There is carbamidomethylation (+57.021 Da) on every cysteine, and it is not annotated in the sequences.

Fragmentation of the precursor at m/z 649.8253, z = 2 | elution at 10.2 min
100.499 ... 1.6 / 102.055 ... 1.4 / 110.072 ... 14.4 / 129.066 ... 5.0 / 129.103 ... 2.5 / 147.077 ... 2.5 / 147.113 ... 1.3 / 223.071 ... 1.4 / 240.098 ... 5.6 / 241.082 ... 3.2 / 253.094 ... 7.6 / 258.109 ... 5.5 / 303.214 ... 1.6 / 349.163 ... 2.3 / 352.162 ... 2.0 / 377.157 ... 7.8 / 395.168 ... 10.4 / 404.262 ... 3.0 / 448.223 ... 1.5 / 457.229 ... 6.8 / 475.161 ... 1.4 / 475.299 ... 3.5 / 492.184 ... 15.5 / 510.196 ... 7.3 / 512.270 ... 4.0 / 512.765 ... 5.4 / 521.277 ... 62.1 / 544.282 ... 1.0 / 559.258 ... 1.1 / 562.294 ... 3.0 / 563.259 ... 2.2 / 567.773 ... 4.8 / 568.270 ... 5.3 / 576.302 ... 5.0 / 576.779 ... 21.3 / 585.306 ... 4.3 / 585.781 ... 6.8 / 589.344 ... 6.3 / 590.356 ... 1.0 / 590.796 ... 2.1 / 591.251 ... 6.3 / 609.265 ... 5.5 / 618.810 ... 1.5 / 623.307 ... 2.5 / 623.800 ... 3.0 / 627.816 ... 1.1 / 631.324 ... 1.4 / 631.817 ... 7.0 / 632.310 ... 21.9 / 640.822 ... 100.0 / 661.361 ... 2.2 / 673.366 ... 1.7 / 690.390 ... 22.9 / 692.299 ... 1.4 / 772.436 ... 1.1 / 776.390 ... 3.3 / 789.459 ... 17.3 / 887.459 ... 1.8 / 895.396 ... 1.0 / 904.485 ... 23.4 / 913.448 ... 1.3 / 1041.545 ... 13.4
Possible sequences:
#1 EQHDVTNATRK: near certain, 99%
Modifications: none
Theoretical neutral mass: 1297.6375 Da
Mass error: -1.1 ppm
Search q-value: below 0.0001
Species: Mus musculus
Residues whose order the peaks leave open: none
Fragment matches:
* 147.113 = y1+ +K
* 303.214 = y2+ +R
* 404.262 = y3+ +T
* 475.299 = y4+ +A
* 589.344 = y5+ +N
* 690.390 = y6+ +T
* 789.459 = y7+ +V
* 904.485 = y8+ +D
* 1041.545 = y9+ +H
* 521.277 = y9++
* 585.306 = y10++ +Q
* 258.109 = b2+ +EQ
* 395.168 = b3+ +H
* 510.196 = b4+ +D
* 609.265 = b5+ +V
* 895.396 = b8+ +TNA
* 576.779 = b10++ +TR
* 129.103 = y1-H2O+
* 673.366 = y6-NH3+
* 772.436 = y7-NH3+
* 887.459 = y8-NH3+
* 512.270 = y9-H2O++
* 512.765 = y9-NH3++
* 576.302 = y10-H2O++
* 240.098 = b2-H2O+
* 241.082 = b2-NH3+
* 377.157 = b3-H2O+
* 492.184 = b4-H2O+
* 591.251 = b5-H2O+
* 692.299 = b6-H2O+
* 567.773 = b10-H2O++
* 102.055 = a1+
* 640.822 = p-H2O++
* 253.094 = internal-HD
* 352.162 = internal-HDV
* 110.072 = immonium H
* 568.270 = b10-H2O++ 13C

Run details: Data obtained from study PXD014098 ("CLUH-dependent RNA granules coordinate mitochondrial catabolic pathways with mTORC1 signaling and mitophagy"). Sampled organism(s): Mus musculus. Sample conditions: material: primary hepatocytes; genotype: liver-specific Cluh knockout. enzyme=trypsin. Instrument and fragmentation method: Q Exactive, HCD.